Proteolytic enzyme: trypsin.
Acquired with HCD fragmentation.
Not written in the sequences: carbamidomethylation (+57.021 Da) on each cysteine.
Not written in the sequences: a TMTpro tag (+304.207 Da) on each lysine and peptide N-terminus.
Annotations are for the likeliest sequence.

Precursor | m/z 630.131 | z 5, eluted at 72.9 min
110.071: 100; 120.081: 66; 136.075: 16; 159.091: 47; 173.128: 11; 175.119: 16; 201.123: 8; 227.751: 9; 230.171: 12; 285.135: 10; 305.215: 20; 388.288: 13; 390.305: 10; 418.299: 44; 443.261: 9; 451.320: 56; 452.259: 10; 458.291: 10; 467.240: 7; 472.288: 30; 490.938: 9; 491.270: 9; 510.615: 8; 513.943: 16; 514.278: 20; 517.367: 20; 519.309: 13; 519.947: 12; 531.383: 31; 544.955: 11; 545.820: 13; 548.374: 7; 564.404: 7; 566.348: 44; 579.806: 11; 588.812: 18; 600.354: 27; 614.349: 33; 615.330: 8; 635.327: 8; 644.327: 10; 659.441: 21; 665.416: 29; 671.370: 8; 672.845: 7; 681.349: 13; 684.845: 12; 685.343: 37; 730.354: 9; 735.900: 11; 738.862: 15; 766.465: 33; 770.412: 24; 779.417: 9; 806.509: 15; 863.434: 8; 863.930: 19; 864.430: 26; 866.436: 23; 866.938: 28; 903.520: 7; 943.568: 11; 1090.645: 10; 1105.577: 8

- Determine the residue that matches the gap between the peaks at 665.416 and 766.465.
  Gap of 101.049 observed, consistent with residue mass 101.048 for threonine (T).

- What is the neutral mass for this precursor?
  Take the m/z, subtract 1.00728, multiply what remains by 5, and you get 3145.619 Da.

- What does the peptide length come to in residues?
  It contains 22 residues.

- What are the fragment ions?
  451.320 -> y1, 566.348 -> y2, 665.416 -> y3, 766.465 -> y4, 903.520 -> y5, 452.259 -> y5++, 588.812 -> y8++, 681.349 -> y10++, 738.862 -> y11++, 418.299 -> b1, 531.383 -> b2, 659.441 -> b3, 806.509 -> b4, 943.568 -> b5, 472.288 -> b5++, 1090.645 -> b6, 545.820 -> b6++, 614.349 -> b7++, 735.900 -> b9++, 490.938 -> b9+++, 779.417 -> b10++, 519.947 -> b10+++, 443.261 -> y5-H2O++, 579.806 -> y8-H2O++, 644.327 -> y9-NH3++, 672.845 -> y10-NH3++, 730.354 -> y11-NH3++, 770.412 -> b10-H2O++, 390.305 -> a1, 173.128 -> internal SL-CO, 201.123 -> internal SL, 285.135 -> internal FH, 110.071 -> immonium H, 120.081 -> immonium F, 159.091 -> immonium W, 305.215 -> tag ion, 491.270 -> b9+++ isotope

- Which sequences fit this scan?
  LIQFHFHWGSLDGQGSEHTVDK, probability 0.99

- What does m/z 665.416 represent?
  The ion y3 accounts for m/z 665.416: the last 3 residues (VDK), charge 1+.